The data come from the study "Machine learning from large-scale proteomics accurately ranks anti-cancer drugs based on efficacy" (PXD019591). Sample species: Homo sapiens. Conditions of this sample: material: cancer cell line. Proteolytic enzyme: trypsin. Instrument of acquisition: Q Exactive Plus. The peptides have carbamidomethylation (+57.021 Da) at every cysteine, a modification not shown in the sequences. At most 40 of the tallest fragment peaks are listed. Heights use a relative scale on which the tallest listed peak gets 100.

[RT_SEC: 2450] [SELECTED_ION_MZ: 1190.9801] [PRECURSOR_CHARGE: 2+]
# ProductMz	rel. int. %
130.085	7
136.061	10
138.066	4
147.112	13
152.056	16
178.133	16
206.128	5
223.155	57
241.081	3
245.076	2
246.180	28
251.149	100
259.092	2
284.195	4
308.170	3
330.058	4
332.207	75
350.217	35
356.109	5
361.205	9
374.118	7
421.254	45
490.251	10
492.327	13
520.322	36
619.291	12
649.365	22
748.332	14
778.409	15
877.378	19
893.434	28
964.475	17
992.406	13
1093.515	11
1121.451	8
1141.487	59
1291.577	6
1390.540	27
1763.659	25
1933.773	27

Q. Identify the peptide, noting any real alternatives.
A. HLVAVEEDAES[Phospho]EDEEEEDVK
Posterior probability: 99%
Other possibilities: n/a

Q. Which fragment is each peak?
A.
mz,ion
147.112,y1
246.180,y2
361.205,y3
490.251,y4
619.291,y5
748.332,y6
877.378,y7
992.406,y8
1121.451,y9
251.149,b2
350.217,b3
421.254,b4
520.322,b5
649.365,b6
778.409,b7
893.434,b8
964.475,b9
1093.515,b10
130.085,y1-NH3
1390.540,y12-H3PO4
1763.659,y15-H3PO4
1933.773,y17-H3PO4
332.207,b3-H2O
1291.577,b12-H3PO4
223.155,a2
492.327,a5
241.081,EE-H2O internal
245.076,ED internal
259.092,EE internal
284.195,LVA internal
356.109,EED-H2O internal
374.118,EED internal

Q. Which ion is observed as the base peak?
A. m/z 251.149 = b2; the first 2 residues (HL), charge 1+.

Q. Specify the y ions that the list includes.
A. y1, y2, y3, y4, y5, y6, y7, y8 and y9.

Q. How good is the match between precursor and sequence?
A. Theoretical m/z 1190.9812; mass error -0.9 ppm.